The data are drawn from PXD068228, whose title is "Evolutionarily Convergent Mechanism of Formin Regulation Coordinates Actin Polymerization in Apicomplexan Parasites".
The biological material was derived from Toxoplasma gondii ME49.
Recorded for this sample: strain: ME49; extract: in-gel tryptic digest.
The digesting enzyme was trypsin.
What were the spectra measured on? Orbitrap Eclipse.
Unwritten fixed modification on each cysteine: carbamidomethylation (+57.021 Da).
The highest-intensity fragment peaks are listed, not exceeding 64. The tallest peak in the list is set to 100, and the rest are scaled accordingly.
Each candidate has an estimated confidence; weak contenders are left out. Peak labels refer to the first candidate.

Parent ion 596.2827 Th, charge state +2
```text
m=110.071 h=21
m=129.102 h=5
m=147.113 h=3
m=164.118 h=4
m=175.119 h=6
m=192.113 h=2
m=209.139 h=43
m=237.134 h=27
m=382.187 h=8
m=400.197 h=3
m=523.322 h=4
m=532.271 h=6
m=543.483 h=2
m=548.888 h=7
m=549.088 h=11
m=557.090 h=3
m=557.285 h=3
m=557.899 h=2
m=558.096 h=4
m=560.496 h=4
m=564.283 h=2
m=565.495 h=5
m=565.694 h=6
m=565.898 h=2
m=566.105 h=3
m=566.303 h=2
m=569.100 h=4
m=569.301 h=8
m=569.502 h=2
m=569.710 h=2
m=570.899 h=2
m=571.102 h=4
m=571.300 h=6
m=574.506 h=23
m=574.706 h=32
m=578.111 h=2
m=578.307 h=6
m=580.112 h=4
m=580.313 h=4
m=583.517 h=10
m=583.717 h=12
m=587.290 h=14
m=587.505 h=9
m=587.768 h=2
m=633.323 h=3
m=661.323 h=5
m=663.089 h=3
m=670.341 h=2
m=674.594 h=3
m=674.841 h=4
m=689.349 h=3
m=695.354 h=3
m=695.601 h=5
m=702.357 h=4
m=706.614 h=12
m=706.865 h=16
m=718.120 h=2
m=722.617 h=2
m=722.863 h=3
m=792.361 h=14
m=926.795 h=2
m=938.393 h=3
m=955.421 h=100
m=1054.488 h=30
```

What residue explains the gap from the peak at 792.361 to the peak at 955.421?
Peak-to-peak difference 163.060; matches tyrosine (Y), residue mass 163.063.

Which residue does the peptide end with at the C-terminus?
Arginine (R).

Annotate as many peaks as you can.
y1: 175.119
y5: 661.323
y6: 792.361
y7: 955.421
y8: 1054.488
b2: 237.134
b3: 400.197
y7-17: 938.393
b3-18: 382.187
a2: 209.139
prec-17(2+): 587.768
immonium H: 110.071

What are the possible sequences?
- HVYMETQQR (confident)

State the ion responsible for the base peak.
Peak m/z 955.421 -> y7: the last 7 residues (YMETQQR), charge 1+.

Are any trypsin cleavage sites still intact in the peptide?
No missed sites.

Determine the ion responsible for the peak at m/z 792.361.
It is y6 at m/z 792.361: the last 6 residues (METQQR), charge 1+.

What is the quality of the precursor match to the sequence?
Computed m/z 596.2824, giving +0.5 ppm error.